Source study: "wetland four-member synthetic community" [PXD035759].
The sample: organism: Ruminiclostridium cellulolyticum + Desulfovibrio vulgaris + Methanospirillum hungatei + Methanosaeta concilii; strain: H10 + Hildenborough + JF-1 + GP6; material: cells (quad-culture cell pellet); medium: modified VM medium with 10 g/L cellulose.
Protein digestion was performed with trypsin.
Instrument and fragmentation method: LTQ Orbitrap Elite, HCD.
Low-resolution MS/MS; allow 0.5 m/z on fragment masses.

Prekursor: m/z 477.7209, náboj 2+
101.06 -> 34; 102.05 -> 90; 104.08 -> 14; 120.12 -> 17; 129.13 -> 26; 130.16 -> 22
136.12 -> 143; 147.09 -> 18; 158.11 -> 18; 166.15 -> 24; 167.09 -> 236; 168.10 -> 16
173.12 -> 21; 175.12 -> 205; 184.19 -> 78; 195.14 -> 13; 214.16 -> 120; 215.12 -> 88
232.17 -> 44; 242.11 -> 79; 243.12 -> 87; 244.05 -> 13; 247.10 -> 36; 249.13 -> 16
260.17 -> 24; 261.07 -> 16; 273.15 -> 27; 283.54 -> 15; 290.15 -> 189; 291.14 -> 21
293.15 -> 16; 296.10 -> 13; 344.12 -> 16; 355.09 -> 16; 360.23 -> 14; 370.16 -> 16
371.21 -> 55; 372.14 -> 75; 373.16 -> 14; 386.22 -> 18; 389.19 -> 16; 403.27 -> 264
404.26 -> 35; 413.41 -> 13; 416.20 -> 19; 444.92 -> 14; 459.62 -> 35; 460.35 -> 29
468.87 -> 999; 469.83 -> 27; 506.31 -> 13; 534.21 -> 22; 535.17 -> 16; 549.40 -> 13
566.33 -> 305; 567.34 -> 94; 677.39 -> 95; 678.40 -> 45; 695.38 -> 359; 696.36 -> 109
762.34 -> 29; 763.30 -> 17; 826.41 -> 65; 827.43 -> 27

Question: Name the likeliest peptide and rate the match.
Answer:
#1 QMEYLDR (very strong)

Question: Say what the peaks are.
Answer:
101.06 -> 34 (a1+); 102.05 -> 90 (n/a); 104.08 -> 14 (n/a); 120.12 -> 17 (n/a); 129.13 -> 26 (n/a); 130.16 -> 22 (n/a)
136.12 -> 143 (immonium Y); 147.09 -> 18 (n/a); 158.11 -> 18 (n/a); 166.15 -> 24 (n/a); 167.09 -> 236 (n/a); 168.10 -> 16 (n/a)
173.12 -> 21 (n/a); 175.12 -> 205 (y1+); 184.19 -> 78 (n/a); 195.14 -> 13 (n/a); 214.16 -> 120 (n/a); 215.12 -> 88 (n/a)
232.17 -> 44 (a2+); 242.11 -> 79 (b2-H2O+); 243.12 -> 87 (b2-NH3+); 244.05 -> 13 (n/a); 247.10 -> 36 (n/a); 249.13 -> 16 (n/a)
260.17 -> 24 (b2+); 261.07 -> 16 (n/a); 273.15 -> 27 (y2-NH3+); 283.54 -> 15 (n/a); 290.15 -> 189 (y2+); 291.14 -> 21 (n/a)
293.15 -> 16 (n/a); 296.10 -> 13 (n/a); 344.12 -> 16 (n/a); 355.09 -> 16 (n/a); 360.23 -> 14 (n/a); 370.16 -> 16 (n/a)
371.21 -> 55 (b3-H2O+); 372.14 -> 75 (b3-NH3+); 373.16 -> 14 (b3-NH3+ M+1); 386.22 -> 18 (n/a); 389.19 -> 16 (n/a); 403.27 -> 264 (y3+)
404.26 -> 35 (y3+ M+1); 413.41 -> 13 (n/a); 416.20 -> 19 (n/a); 444.92 -> 14 (n/a); 459.62 -> 35 (n/a); 460.35 -> 29 (n/a)
468.87 -> 999 (prec-H2O++); 469.83 -> 27 (n/a); 506.31 -> 13 (n/a); 534.21 -> 22 (b4-H2O+); 535.17 -> 16 (n/a); 549.40 -> 13 (n/a)
566.33 -> 305 (y4+); 567.34 -> 94 (y4+ M+1); 677.39 -> 95 (y5-H2O+); 678.40 -> 45 (n/a); 695.38 -> 359 (y5+); 696.36 -> 109 (y5+ M+1)
762.34 -> 29 (b6-H2O+); 763.30 -> 17 (n/a); 826.41 -> 65 (y6+); 827.43 -> 27 (y6+ M+1)

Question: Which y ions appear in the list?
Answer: y1, y2, y3, y4, y5 and y6.

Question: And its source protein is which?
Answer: cellulase (Ccel_0739, B8I7W0, Ruminiclostridium cellulolyticum), residues 32 to 38.

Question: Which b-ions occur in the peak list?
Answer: b2.

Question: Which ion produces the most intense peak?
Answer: At m/z 468.87 the ion is prec-H2O++, which denotes the whole peptide after loss of water.